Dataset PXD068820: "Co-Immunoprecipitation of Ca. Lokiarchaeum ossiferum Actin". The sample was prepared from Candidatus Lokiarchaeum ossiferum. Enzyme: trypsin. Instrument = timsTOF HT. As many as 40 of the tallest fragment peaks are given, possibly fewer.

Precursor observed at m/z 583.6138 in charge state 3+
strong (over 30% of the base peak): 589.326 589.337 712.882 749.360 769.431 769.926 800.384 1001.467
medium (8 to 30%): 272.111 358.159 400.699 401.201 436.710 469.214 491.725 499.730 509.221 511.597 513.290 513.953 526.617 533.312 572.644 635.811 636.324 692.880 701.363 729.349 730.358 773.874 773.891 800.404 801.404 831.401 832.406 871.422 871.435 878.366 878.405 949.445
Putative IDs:
* SDYLHIAAEC(+57.02)GSQVAK: 99%
Mods: carbamidomethylation on C10
Chemical formula: C74H117N21O26S
Theoretical neutral mass: 1747.8199 Da
Taxon: Candidatus Lokiarchaeum
Measured neutral mass: 1747.820 Da
Peak annotations: 400.699 is b7²⁺, 589.326 is y6, 635.811 is y12²⁺, 701.363 is a6, 729.349 is b6, 749.360 is y7, 773.891 is y14²⁺, 800.384 is b7, 831.401 is y15²⁺, 871.435 is b8, 878.405 is y8, 949.445 is y9